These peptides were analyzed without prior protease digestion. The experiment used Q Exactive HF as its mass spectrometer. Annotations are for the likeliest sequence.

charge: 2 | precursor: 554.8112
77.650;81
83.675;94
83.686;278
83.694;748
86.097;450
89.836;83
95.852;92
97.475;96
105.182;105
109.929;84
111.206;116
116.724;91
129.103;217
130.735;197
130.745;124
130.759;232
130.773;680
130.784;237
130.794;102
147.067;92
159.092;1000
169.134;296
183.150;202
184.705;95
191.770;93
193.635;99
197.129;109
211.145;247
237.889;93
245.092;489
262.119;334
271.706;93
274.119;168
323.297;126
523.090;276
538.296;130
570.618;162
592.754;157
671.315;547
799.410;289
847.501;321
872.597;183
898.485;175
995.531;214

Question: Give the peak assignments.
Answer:
86.097 L/I immonium
159.092 W immonium
183.150 a2
211.145 b2
262.119 y2
671.315 y7
799.410 y8
847.501 b9
898.485 y9
995.531 y10

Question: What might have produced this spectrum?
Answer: LPVKPPAGSWG
Conf.: 0.99

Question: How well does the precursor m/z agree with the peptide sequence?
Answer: From the calculated m/z, 554.8111, an error of +0.2 ppm follows.